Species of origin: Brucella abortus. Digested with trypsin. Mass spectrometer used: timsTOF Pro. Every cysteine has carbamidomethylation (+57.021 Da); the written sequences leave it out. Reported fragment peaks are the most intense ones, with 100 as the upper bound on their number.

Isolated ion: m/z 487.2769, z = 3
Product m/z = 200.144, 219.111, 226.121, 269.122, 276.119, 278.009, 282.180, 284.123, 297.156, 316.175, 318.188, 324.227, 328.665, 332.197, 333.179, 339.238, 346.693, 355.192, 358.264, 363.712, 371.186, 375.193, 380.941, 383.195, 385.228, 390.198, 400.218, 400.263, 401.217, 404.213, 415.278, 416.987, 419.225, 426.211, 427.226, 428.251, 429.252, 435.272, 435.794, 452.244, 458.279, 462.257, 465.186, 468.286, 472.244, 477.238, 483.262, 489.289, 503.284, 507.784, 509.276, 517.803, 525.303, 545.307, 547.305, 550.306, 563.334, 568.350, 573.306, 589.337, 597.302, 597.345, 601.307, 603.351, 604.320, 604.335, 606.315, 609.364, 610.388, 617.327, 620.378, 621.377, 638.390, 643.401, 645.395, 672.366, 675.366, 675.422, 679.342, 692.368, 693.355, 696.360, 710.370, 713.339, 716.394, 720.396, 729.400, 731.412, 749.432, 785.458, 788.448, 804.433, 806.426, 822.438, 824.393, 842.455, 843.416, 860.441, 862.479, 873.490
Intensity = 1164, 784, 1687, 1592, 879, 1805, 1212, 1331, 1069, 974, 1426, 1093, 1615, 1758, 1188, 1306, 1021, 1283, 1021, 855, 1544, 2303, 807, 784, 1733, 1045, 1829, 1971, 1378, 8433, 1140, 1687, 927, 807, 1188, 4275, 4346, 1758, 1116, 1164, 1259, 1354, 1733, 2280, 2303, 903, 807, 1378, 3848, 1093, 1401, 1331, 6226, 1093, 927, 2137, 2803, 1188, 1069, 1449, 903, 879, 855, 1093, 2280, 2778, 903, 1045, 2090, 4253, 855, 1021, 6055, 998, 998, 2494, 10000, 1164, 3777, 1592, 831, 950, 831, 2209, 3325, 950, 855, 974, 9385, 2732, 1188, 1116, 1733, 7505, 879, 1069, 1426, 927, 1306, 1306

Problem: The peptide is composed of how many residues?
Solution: 14 residues.

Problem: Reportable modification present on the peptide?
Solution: Nope.

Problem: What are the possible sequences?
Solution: GEKLPIFATVAEGK
Confidence: near certain, 99%
Runners-up: none in contention

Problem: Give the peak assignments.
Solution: y3 at 333.18, y4 at 404.21, y5 at 503.28, y6 at 604.34, y7 at 675.37, y8 at 822.44, b4 at 428.25, b5 at 525.30, b6 at 638.39, b7 at 785.46, y8-H2O at 804.43, y10-H2O(2+) at 507.78, b3-H2O at 297.16, b6-H2O at 620.38, internal LPI at 324.23, internal IFA at 332.20, internal KLP at 339.24, internal PIFA at 429.25, internal EKLP at 468.29

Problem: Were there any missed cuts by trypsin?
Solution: 1 missed, following K3.

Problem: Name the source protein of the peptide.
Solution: Succinate--CoA ligase [ADP-forming] subunit alpha (sucD, Q57AX3), residues 54 to 67.

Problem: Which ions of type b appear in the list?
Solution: b4, b5, b6 and b7.

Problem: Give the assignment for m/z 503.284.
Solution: m/z 503.284 is assigned as y5, that is, the last 5 residues (VAEGK), charge 1+.